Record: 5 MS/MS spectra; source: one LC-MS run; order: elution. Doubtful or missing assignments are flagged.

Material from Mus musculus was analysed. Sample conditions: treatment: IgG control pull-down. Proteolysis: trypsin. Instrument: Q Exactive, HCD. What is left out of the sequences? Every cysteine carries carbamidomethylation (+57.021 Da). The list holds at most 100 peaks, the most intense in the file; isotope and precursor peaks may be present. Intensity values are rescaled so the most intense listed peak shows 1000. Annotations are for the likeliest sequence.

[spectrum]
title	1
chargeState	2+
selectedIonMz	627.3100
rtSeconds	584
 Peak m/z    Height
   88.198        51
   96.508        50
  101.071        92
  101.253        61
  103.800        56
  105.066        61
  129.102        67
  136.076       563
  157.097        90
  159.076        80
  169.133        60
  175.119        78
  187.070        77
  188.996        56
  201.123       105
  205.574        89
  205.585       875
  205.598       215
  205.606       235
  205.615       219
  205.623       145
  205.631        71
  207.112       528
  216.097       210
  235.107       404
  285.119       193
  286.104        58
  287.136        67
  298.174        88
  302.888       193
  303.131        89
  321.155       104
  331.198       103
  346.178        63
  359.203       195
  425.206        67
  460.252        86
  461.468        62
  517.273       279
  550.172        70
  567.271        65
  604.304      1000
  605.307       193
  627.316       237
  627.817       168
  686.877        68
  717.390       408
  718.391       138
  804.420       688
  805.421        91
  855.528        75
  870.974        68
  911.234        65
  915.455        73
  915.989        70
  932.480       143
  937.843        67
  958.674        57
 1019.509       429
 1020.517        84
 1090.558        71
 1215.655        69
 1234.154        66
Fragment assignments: y1 +R (175.119), y3 +PS (359.203), y4 +T (460.252), y5 +G (517.273), y6 +S (604.304), y7 +I (717.390), y8 +S (804.420), y9 +Q (932.480), y10 +S (1019.509), y11 +A (1090.558), b2 +YA (235.107), y9-NH3 (915.455), a2 (207.112), int. AS (159.076), int. SI (201.123), int. SQ (216.097), int. SQS-H2O (285.119), int. ASQ (287.136), int. SQS (303.131), Imm-Q (101.071), Imm-Y (136.076), y6 iso1 (605.307), y7 iso1 (718.391), y8 iso1 (805.421), y10 iso1 (1020.517)
Best candidate: YASQSISGTPSR (likely, 75%)
Precursor neutral mass: 1252.605 Da

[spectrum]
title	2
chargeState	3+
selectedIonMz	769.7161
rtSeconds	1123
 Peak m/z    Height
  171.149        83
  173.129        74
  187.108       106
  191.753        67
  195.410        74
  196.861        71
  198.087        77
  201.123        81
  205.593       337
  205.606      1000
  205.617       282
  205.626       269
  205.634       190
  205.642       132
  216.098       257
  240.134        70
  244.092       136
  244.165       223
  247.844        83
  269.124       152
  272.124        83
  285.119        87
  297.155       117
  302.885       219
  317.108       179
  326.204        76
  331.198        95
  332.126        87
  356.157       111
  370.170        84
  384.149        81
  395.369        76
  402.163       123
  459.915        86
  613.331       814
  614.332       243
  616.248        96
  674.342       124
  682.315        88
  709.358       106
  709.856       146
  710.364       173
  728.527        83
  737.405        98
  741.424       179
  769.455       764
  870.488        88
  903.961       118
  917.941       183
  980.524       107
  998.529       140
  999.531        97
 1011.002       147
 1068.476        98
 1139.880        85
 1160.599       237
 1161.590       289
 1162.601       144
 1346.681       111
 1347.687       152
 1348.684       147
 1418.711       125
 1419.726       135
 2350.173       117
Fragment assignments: y2 +PK (244.165), y3 +S (331.198), y6 +PGQ (613.331), y7 +K (741.424), y9 +Q(deam)Q (998.529), y10 +Y (1161.590), y11++ +W (674.342), y12 +A (1418.711), y12++ (709.856), y16++ (903.961), y18++ +DV (1011.002), b4 (402.163), y9-H2O (980.524), b3-H2O (269.124), b4-H2O (384.149), int. PGQS (370.170), y6 iso1 (614.332), y12++ iso1 (710.364), y9 iso1 (999.531), y10 iso1 (1162.601), y12 iso1 (1419.726)
Best candidate: ASQDVSTTVAWYQ(deam)QKPGQSPK (likely, 65%); alternatively ASQDVSTTVAWYQQ(deam)KPGQSPK (unlikely, 35%)
Precursor neutral mass: 2306.126 Da

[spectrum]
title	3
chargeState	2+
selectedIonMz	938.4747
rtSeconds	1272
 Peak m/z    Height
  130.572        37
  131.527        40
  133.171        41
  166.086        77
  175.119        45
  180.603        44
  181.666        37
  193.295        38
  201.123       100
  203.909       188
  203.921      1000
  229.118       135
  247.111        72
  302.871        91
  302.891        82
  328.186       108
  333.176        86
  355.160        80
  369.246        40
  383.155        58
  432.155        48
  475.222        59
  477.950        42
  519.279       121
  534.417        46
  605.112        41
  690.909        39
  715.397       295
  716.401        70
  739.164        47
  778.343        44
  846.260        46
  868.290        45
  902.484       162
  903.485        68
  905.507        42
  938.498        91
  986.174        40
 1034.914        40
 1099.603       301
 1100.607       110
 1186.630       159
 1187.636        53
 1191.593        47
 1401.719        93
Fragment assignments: y3 +GEK (333.176), y5 +SV (519.279), y7 +PV (715.397), y11 (1099.603), y12 +S (1186.630), y14 +SQ (1401.719), b2 +DI (229.118), b3 +V (328.186), b4 +M(ox) (475.222), a2 (201.123), y7 iso1 (716.401), y11 iso1 (1100.607), y12 iso1 (1187.636)
Best candidate: DIVM(ox)SQSPSSLPVSVGEK (probable, 90%)
Theoretical neutral mass: 1874.9295 Da | Precursor neutral mass: 1874.935 Da

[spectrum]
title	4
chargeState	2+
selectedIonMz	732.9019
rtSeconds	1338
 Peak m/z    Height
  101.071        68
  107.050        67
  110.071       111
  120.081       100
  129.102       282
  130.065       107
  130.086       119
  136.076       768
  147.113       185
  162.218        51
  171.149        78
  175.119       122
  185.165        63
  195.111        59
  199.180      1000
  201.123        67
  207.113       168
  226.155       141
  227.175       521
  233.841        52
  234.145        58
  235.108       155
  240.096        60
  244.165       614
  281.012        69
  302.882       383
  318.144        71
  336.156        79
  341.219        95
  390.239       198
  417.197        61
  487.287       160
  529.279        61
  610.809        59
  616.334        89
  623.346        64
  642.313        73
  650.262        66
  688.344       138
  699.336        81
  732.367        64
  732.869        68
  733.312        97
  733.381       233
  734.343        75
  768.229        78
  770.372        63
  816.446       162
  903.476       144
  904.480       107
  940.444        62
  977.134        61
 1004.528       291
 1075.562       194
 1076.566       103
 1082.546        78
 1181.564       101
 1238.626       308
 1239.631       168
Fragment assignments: none
Best candidate: no peptide assigned
Precursor neutral mass: 1463.789 Da

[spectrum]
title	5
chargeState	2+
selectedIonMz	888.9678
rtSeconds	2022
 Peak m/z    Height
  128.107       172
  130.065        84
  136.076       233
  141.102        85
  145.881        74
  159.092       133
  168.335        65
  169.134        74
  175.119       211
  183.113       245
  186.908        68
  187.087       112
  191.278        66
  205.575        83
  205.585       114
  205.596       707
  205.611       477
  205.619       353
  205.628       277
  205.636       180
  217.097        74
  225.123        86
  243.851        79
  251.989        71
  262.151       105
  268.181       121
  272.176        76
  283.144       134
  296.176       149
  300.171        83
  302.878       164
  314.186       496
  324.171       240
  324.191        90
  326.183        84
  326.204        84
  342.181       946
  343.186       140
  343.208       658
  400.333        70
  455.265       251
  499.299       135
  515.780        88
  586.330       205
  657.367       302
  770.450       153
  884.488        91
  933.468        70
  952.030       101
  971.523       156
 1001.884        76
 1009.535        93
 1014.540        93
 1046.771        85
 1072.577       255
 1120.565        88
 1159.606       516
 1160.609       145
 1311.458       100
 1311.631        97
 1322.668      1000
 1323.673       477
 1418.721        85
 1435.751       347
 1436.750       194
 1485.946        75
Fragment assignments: y1 +R (175.119), y3 +PA (343.208), y5 +GV (499.299), y6 +S (586.330), y7 +A (657.367), y8 +L (770.450), y9 +N (884.488), y10 +S (971.523), y11 +T (1072.577), y12 +S (1159.606), y13 +Y (1322.668), y14 +I (1435.751), b2 +(ac)-LW (342.181), b3 +I (455.265), b9 (1120.565), y3-NH3 (326.183), y14-NH3 (1418.721), b2-H2O (324.171), a1 (128.107), a2 (314.186), int. WI-CO (272.176), int. WI (300.171), Imm-Y (136.076), Imm-W (159.092), b2 iso1 (343.186), y12 iso1 (1160.609), y13 iso1 (1323.673), y14 iso1 (1436.750)
Best candidate: (ac)-LWIYSTSNLASGVPAR (likely, 75%)
Precursor neutral mass: 1775.921 Da